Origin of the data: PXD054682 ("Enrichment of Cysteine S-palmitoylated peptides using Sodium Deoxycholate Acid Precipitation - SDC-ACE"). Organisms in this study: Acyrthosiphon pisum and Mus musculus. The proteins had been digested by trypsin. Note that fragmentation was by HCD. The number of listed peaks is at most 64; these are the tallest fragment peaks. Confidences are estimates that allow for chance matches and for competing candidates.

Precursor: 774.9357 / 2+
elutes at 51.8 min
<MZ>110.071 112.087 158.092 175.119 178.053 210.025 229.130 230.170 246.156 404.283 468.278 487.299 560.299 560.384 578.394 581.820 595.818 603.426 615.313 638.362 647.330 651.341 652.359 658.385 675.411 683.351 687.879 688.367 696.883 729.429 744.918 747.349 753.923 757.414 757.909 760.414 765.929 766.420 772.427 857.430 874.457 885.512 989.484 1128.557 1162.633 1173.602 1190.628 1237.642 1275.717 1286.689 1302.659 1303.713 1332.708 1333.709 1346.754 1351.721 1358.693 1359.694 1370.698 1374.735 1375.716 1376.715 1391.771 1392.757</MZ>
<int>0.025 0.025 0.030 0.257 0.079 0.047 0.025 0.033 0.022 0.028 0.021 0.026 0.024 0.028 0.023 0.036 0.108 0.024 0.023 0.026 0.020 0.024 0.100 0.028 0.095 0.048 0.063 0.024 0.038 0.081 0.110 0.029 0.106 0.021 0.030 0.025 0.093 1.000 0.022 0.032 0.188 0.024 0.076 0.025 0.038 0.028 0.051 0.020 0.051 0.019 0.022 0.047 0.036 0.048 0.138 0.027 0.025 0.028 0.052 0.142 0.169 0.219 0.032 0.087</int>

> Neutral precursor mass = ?
By the relation M = (m/z − 1.00728) × 2, M is 1547.857 Da.

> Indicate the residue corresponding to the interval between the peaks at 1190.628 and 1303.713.
Gap 113.085: leucine or isoleucine (L/I), residue mass 113.084.

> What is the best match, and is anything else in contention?
(tmtpro)-VRDNIC(cam)GALAR
Reliability: near certain, 99%

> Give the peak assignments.
ion	m/z
y1	175.119
y2	246.156
y5	487.299
y6	647.330
y7	760.414
y8	874.457
y9	989.484
b1	404.283
b2	560.384
b3	675.411
b7 2+	560.299
b8	1190.628
b8 2+	595.818
b9	1303.713
b9 2+	652.359
b10 2+	687.879
y1-NH3	158.092
y2-NH3	229.130
y8-NH3	857.430
y10-NH3	1128.557
b3-NH3	658.385
b4-NH3	772.427
b5-NH3	885.512
b8-NH3	1173.602
b9-NH3	1286.689
a8	1162.633
a9	1275.717
prec-H2O 2+	765.929
prec-NH3 2+	766.420
imm R-NH3	112.087

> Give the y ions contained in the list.
y1, y2, y5, y6, y7, y8 and y9.

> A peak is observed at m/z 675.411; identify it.
The peak at m/z 675.411 is assigned to b3, which represents the first 3 residues (VRD), charge 1+.

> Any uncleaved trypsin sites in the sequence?
Number missed: 1, directly after R2.